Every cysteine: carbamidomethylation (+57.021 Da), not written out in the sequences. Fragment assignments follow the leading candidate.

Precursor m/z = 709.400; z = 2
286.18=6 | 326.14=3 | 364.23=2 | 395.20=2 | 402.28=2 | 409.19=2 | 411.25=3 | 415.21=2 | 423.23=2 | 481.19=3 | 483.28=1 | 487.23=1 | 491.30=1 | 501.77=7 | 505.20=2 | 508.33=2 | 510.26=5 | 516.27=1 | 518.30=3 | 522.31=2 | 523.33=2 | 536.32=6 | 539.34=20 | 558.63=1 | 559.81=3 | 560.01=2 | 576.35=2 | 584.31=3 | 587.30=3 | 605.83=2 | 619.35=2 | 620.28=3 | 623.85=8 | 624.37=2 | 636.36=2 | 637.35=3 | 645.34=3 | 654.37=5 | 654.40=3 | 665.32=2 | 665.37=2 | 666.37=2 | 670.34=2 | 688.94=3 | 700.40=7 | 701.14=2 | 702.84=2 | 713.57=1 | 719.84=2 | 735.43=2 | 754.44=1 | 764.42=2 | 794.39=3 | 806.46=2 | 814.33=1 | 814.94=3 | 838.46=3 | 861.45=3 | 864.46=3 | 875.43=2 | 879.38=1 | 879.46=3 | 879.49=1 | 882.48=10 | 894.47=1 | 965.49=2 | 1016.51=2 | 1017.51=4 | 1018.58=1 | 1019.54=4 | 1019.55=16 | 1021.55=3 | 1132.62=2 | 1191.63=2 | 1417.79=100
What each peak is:
402.28	y3
539.34	y4
654.37	y5
882.48	y7
1019.54	y8
510.26	y8++
1132.62	y9
286.18	b3
536.32	b5
665.37	b6
764.42	b7
879.46	b8
1016.51	b9
522.31	y4-NH3
636.36	y5-H2O
637.35	y5-NH3
735.43	y6-H2O
864.46	y7-H2O
501.77	y8-NH3++
861.45	b8-H2O
508.33	a5
700.40	precursor-H2O++
1417.79	precursor
409.19	internal DHR
Match: TALLHEVDHRVK
Reliability: high
Next best: none close
Modified residues: none
Elemental formula: C62H104N20O18
Intensity explained: 61%
Bonds covered: 7 of 11
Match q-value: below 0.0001
Source protein: Photosensory histidine protein kinase LovK (lovK, A0A0H3C379)
Position in protein: 172-183
Order not fixed by the main ion series: T1-L3, R10-K12

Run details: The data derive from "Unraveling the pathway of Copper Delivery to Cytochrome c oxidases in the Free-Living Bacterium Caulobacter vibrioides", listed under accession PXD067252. Species of origin: Caulobacter vibrioides NA1000. The digest was prepared with trypsin. Analysis was carried out on timsTOF Pro.